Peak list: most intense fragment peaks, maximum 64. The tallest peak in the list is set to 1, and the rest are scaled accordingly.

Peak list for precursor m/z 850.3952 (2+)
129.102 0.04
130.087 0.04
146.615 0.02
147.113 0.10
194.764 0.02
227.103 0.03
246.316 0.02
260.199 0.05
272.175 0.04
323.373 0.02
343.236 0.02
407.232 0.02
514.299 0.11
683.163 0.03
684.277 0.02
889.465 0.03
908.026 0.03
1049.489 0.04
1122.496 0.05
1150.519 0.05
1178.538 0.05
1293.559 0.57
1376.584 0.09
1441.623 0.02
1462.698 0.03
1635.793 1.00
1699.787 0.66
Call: (ac)-TTIRPFMC(cam)EDM(ox)LK
Reliability: 0.99
Elemental formula: C72H118N18O23S3; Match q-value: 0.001; Protein: N-alpha-acetyltransferase 20 (LOC113496070, A0A7E5VRR8); Location: 2-14; Species: Trichoplusia ni; Precursor neutral mass: 1698.776 Da
Ion assignments: 129.102 y1-H2O | 130.087 y1-NH3 | 147.113 y1 | 227.103 b2-H2O | 260.199 y2 | 343.236 y3-CH4SO | 407.232 y3 | 514.299 b4 | 889.465 b7 | 1049.489 b8 | 1122.496 y9-CH4SO | 1178.538 b9 | 1293.559 b10 | 1699.787 precursor

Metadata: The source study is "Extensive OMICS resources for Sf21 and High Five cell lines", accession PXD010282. The study's record names Spodoptera frugiperda and Trichoplusia ni. Digestion was done with trypsin. Multiply charged fragments may be listed at their singly charged m/z, since the data were charge-deconvoluted.